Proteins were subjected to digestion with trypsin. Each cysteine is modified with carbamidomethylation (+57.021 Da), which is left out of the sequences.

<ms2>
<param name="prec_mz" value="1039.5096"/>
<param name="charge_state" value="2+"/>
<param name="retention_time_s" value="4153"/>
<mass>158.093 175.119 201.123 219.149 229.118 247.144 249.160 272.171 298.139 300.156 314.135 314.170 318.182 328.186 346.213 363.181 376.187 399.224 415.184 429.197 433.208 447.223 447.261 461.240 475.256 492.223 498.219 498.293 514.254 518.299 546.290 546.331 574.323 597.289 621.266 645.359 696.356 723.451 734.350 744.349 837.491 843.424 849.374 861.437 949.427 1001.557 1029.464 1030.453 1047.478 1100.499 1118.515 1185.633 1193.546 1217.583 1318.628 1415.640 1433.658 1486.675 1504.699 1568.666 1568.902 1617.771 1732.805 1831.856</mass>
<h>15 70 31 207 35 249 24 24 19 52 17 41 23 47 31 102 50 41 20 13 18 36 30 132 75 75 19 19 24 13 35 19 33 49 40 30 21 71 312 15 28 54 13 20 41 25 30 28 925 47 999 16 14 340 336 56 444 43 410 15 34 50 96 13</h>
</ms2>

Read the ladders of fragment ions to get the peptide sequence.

A neutral mass of 2077.005 Da follows from the precursor at m/z 1039.5096 with charge 2+.

y ladder from the C-terminus, baseline water + proton = 19.018:
y1 175.119: +156.101 = R
y3 363.181: +188.062 = tentatively G + M, or S + T, order unknown
y4 492.223: +129.042 = E
y5 621.266: +129.043 = E
y6 734.350: +113.084 = L/I
y7 849.374: +115.024 = D
y9 1047.478: +198.104 = tentatively P + T, order unknown
y10 1118.515: +71.037 = A
y11 1217.583: +99.068 = V
y12 1318.628: +101.045 = T
y13 1433.658: +115.030 = D
y14 1504.699: +71.041 = A
y15 1617.771: +113.072 = L/I
y16 1732.805: +115.034 = D
What is left from the last y ion to MH+: 345.21 = unidentified residues

b series (read from the N-terminus; start 1.007, a proton):
b2 247.144: +246.137 = tentatively F + V, order unknown
b3 346.213: +99.069 = V
b4 461.240: +115.027 = D
b5 574.323: +113.083 = L/I
b6 645.359: +71.036 = A
b8 861.437: +216.078 = tentatively D + T, or E + S, order unknown

So far the sequence reads [gap 246.137]VDLADTVA[gap 198.104]DLEE[gap 188.062]R, with masses in place of the unread parts. Leu and Ile weigh the same, so both are written L.

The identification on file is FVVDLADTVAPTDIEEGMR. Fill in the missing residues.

The gap of 246.137 is FV, calculated 246.137.
The gap of 198.104 is PT, calculated 198.100.
The gap of 188.062 is GM, calculated 188.062.
Its calculated mass is 2077.004 Da, and the precursor gives 2077.005.

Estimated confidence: 99%
Labelled peaks: y1-17 = 158.093, y1 = 175.119, TV internal = 201.123, a2 = 219.149, DL internal = 229.118, b2 = 247.144, DLA internal = 300.156, PTD internal = 314.135, VVD internal = 314.170, VDL internal = 328.186, b3 = 346.213, y3 = 363.181, VDLA internal = 399.224, DLAD internal = 415.184, IEEG internal = 429.197, b4 = 461.240, y4 = 492.223, a5 = 546.331, b5 = 574.323, y5 = 621.266, b6 = 645.359, y6 = 734.350, b8-18 = 843.424, y7 = 849.374, b8 = 861.437, y9-18 = 1029.464, y9-17 = 1030.453, y9 = 1047.478, y10-18 = 1100.499, y10 = 1118.515, y11 = 1217.583, y12 = 1318.628, y13-18 = 1415.640, y13 = 1433.658, y14-18 = 1486.675, y14 = 1504.699, y15 = 1617.771, y16 = 1732.805